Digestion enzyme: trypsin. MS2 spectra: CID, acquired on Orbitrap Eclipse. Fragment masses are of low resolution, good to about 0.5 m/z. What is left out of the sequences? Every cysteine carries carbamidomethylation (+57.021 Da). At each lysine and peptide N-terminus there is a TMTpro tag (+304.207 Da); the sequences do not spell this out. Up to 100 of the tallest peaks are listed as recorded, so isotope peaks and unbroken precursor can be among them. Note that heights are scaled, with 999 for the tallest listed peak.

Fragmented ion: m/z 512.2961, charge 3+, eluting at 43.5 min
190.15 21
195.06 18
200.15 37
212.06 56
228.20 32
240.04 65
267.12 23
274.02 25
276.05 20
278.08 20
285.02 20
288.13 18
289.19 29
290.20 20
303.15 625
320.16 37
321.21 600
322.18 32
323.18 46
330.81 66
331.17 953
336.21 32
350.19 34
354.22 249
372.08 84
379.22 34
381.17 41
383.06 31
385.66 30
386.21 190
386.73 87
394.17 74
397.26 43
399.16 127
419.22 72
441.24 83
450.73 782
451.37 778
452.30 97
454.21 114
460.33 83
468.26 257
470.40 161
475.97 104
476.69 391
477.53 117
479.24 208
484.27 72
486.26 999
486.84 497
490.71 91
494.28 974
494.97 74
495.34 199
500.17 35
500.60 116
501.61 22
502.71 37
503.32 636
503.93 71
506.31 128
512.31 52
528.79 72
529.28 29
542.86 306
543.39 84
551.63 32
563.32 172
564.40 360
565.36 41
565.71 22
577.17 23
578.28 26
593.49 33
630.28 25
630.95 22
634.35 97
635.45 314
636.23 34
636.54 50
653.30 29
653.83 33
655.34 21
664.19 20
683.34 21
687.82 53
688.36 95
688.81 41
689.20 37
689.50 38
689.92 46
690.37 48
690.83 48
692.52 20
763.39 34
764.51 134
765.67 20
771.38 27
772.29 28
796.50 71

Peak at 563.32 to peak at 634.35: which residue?
Difference 71.03, in line with alanine (A) (residue mass 71.04).

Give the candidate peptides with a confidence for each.
EEAHEAIK (99%)

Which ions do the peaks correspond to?
451.37,y1
564.40,y2
635.45,y3
764.51,y4
486.84,y6 2+
563.32,b2
634.35,b3
771.38,b4
386.21,b4 2+
450.73,b5 2+
486.26,b6 2+
542.86,b7 2+
506.31,prec-H2O 3+
452.30,y1 isotope
565.36,y2 isotope
765.67,y4 isotope

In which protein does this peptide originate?
Adenylosuccinate lyase (KY5_0401, A0A291Q115), residues 394 to 401.

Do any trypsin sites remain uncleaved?
It has none.

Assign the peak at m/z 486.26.
m/z: 486.26 | Ion: b6 2+ | Description: the first 6 residues (EEAHEA), charge 2+